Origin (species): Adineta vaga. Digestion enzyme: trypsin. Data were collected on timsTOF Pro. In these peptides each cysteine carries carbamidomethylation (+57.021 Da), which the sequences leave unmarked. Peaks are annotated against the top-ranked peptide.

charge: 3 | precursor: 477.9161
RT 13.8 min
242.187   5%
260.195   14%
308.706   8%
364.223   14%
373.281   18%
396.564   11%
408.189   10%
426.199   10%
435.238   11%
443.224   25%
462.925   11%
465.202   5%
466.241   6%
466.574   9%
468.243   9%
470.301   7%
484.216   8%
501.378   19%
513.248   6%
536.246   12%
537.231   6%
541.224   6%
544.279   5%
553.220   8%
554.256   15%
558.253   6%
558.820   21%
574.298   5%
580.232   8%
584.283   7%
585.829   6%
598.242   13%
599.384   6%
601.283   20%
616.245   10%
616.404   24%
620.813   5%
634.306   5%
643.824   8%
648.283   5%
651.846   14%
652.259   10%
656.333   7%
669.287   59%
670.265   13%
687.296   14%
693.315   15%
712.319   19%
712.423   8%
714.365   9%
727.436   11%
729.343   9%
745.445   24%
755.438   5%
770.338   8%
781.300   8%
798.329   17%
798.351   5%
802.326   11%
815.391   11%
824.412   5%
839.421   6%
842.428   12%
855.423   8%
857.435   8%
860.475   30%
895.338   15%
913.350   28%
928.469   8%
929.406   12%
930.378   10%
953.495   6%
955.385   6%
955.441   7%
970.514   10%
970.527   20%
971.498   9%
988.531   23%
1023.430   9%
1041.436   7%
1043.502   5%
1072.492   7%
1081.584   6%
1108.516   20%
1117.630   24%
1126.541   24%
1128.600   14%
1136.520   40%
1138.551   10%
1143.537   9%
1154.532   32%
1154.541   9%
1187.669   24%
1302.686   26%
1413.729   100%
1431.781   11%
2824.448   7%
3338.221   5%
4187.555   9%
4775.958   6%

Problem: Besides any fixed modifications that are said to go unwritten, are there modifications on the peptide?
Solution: Nope.

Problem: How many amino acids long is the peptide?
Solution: A total of 12 residues.

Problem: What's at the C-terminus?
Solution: Lysine, i.e. K.

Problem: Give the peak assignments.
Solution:
260.20	y2
373.28	y3
501.38	y4
616.40	y5
308.71	y5^2
745.45	y6
860.48	y7
988.53	y8
558.82	y9^2
1187.67	y10
1302.69	y11
651.85	y11^2
687.30	b6
242.19	y2-18
599.38	y5-17
727.44	y6-18
364.22	y6-18^2
970.51	y8-18
971.50	y8-17
585.83	y10-17^2
426.20	b4-18
554.26	b5-18
669.29	b6-18
670.27	b6-17
798.33	b7-18
913.35	b8-18
1041.44	b9-18
1154.53	b10-18
634.31	b11-18^2
443.22	int(DAKQ)
470.30	int(DKLI)

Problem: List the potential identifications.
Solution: EDAKQDEDKLIK
Assignment confidence: very high

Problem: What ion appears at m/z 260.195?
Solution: For m/z 260.195, the assignment is y2: the last 2 residues (IK), charge 1+.

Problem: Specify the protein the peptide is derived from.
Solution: Eukaryotic translation initiation factor 3 subunit G (EDS130_LOCUS20794, A0A814Q7G6, Adineta ricciae), residues 100 to 111; it is shared, with other genes numbering 2.

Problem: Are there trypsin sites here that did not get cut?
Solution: 2 in total, after K4 and K9.

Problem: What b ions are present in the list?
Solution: b6.